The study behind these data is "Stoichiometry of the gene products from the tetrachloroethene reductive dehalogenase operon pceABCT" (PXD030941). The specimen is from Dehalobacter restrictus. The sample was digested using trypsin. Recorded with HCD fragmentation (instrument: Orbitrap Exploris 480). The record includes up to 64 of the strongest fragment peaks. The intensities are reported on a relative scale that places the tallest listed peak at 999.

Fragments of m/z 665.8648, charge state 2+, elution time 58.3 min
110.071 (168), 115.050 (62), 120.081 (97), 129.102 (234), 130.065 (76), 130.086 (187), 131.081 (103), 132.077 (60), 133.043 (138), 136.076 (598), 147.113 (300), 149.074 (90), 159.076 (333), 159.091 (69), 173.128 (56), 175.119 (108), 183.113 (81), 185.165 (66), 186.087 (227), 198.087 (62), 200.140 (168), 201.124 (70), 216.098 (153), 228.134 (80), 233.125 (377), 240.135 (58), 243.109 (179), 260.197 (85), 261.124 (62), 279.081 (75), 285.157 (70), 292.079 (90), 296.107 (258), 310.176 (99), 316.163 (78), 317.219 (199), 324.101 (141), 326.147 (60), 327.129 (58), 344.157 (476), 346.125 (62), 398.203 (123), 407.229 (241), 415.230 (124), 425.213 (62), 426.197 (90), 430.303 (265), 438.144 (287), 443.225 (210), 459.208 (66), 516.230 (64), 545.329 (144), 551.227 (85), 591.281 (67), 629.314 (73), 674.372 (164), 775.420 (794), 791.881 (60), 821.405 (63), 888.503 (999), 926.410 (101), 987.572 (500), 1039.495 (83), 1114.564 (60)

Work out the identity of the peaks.
y1	147.11
y2	260.20
y3	317.22
y4	430.30
y5	545.33
y6	674.37
y7	775.42
y8	888.50
y9	987.57
b2	159.08
b3	216.10
b4	344.16
b5	443.23
y1-H2O	129.10
y1-NH3	130.09
b3-H2O	198.09
b4-H2O	326.15
b4-NH3	327.13
b5-H2O	425.21
b5-NH3	426.20
a2	131.08
a4	316.16
a5	415.23
internal GG	115.05
internal GQ	186.09
internal QV-CO	200.14
internal QV	228.13
internal GGQ	243.11
internal GQV	285.16
internal TED	346.13
internal ITED	459.21

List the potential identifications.
TGGQVITEDLGLK - secure, 99%

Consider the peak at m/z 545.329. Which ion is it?
The peak at m/z 545.329 is y5: the last 5 residues (DLGLK), charge 1+.

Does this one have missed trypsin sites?
No.